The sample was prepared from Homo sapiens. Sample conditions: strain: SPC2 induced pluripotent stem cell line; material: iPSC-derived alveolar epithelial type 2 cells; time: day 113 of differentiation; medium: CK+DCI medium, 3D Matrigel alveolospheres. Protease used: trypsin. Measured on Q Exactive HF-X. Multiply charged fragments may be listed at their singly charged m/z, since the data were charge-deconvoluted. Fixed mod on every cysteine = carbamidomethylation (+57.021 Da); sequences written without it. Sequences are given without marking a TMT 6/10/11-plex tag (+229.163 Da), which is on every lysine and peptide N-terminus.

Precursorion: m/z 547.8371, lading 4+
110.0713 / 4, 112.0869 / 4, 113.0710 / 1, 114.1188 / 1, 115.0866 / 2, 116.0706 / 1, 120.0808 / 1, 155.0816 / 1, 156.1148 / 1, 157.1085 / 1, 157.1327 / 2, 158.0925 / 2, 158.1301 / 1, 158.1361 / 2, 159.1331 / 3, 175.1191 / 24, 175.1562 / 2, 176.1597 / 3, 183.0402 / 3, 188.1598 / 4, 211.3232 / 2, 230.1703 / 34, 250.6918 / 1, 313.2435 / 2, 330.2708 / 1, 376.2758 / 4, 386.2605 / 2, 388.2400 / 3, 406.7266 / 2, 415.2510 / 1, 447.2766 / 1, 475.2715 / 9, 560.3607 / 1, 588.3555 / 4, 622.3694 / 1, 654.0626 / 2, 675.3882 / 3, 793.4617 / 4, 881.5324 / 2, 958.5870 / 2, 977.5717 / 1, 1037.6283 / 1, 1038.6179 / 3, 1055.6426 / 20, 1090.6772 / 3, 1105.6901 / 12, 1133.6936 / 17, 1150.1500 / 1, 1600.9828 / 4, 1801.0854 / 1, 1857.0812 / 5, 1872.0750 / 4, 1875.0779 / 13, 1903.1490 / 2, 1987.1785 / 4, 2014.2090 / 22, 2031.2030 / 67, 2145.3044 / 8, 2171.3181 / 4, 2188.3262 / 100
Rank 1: GTSISTKPPLTKDR - very strong
Molecular formula: C88[13C]12H173N22[15N]3O28; Error: -0.1 ppm; Matched intensity: 59%; Bonds covered: 7 of 13; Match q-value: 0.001; Observed mass: 2187.319 Da
Assigned peaks:
112.0869  Imm-R-NH3
157.1085  y1-H2O
158.0925  y1-NH3
175.1191  y1
230.1703  cleaved tag
388.2400  b2
447.2766  a3
475.2715  b3
560.3607  a4
588.3555  b4
675.3882  b5
881.5324  PPLTKD internal
958.5870  y6
1037.6283  y7-H2O
1038.6179  y7-NH3
1055.6426  y7
1133.6936  b7
1600.9828  y10
1801.0854  y12
2014.2090  b13
2188.3262  precursor